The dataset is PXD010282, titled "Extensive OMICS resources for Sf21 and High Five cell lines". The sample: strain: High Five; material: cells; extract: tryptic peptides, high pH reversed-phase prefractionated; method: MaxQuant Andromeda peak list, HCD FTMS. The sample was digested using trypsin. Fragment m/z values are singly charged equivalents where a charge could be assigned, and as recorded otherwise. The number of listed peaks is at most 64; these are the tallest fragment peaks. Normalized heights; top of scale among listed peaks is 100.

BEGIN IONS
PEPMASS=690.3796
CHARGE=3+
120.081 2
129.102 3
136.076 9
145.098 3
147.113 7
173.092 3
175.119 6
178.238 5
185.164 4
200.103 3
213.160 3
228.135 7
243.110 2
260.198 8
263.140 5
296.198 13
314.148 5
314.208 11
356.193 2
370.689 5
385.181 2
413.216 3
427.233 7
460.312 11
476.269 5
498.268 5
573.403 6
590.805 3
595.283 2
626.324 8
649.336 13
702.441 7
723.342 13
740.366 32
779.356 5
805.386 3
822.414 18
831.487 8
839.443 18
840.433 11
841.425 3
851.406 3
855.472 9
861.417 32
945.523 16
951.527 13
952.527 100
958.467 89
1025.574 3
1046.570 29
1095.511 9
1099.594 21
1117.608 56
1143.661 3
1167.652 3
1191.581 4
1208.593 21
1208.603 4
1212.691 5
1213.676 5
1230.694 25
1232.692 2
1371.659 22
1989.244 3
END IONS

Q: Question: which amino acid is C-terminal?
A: Lysine, symbol K.

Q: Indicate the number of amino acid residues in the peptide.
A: 19 residues long.

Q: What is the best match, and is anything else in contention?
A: LNQAAQNVIATNEEITVLK
Reliability: 99%

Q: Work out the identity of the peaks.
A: y1 (147.113), y2 (260.198), y4 (460.312), y5 (573.403), y6 (702.441), y7 (831.487), y8 (945.523), y9 (1046.570), y10 (1117.608), y11 (1230.694), b2 (228.135), b3 (356.193), b4 (427.233), b5 (498.268), b6 (626.324), b7 (740.366), b8 (839.443), b9 (952.527), y1-H2O (129.102), y10-H2O (1099.594), y11-H2O (1212.691), y11-NH3 (1213.676), b7-NH3 (723.342), b8-NH3 (822.414), internal-AT-CO (145.098), internal-AT (173.092), internal-VI-CO (185.164), internal-QA (200.103), internal-VI (213.160), internal-NQ (243.110), internal-ITV-H2O (296.198), internal-NQA (314.148), internal-ITV (314.208), internal-NQAA (385.181), internal-AQNV (413.216)

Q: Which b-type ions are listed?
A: b2, b3, b4, b5, b6, b7, b8 and b9.

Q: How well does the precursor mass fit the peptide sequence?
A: Compared with the calculated m/z (690.3794), the error amounts to +0.3 ppm.

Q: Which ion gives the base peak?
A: You are looking at b9 at m/z 952.527, which corresponds to the first 9 residues (LNQAAQNVI), charge 1+.

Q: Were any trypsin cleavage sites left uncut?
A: None present.